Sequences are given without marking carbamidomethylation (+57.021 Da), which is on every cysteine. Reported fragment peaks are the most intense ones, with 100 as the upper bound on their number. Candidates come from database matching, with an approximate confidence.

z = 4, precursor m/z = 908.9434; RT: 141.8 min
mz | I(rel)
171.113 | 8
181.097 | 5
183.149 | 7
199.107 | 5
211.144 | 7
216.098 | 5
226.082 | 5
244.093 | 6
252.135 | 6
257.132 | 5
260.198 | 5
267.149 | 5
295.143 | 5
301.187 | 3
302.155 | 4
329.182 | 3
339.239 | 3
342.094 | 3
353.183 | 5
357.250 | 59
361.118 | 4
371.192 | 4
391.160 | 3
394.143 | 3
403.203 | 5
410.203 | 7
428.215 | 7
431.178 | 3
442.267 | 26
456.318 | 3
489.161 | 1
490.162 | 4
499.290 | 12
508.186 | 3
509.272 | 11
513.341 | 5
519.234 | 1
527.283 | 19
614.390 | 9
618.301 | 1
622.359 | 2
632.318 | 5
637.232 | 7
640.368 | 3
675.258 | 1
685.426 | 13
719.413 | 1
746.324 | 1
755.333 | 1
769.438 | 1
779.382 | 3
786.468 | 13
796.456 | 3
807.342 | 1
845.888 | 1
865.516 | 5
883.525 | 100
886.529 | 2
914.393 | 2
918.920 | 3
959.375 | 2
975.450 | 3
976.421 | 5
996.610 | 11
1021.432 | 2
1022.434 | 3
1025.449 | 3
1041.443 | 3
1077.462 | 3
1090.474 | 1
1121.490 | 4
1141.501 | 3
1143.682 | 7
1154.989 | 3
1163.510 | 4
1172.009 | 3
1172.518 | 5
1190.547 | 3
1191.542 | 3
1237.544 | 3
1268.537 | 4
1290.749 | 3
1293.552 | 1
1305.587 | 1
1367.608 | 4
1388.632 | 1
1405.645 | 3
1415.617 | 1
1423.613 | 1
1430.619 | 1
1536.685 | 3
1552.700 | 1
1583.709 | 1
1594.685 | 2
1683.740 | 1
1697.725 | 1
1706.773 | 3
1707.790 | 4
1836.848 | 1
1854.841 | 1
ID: GLMTNTDNEVFAHYIFMDNEFFLPTATGVPLK (99%)
Molecular formula: C167H246N38O49S2 | Precursor error: +2.1 ppm | Bond coverage: 16 of 31 | Protein match: Apolipoprotein B-100 isoform X1 (apobb.1, A0A1S3M8X5) | Position in protein: 792-823 | Protein's organism: Salmo salar | Measured neutral mass: 3631.744 Da
Fragment ions: y9 at 883.525, y3 at 357.250, y9²⁺ at 442.267, PTATGV internal at 527.283, y7 at 685.426, y8 at 786.468, y10 at 996.610, y6 at 614.390, b2 at 171.113, y11 at 1143.682, LP-CO internal at 183.149, LP internal at 211.144, PTATG internal at 428.215, NE internal at 244.093, y2 at 260.198, y9-H2O at 865.516, y5 at 513.341, PT-H2O internal at 181.097, NE-H2O internal at 226.082, FF-CO internal at 267.149, PT internal at 199.107, FF internal at 295.143, TN internal at 216.098, b20²⁺ isotope at 1172.518, b4 at 403.203, b3 at 302.155, MDN internal at 361.118, MDNE internal at 490.162, PTAT internal at 371.192, b20-NH3²⁺ at 1163.510, b15 isotope at 1707.790, y4 at 456.318, y12 at 1290.749, ATGV internal at 329.182, FMDN internal at 508.186, NEF internal at 391.160, b16-NH3²⁺ at 918.920, y3-H2O at 339.239, FMD internal at 394.143, b15 at 1706.773, b20²⁺ at 1172.009, b9-NH3 at 959.375, FAHY internal at 519.234, b6 at 618.301, b16-NH3 at 1836.848, b24-NH3²⁺ at 1415.617, y8-NH3 at 769.438

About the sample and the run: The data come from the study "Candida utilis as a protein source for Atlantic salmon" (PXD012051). Material from Salmo salar was analysed. Sample details: material: blood plasma. Digestion: trypsin. Data were collected on Q Exactive.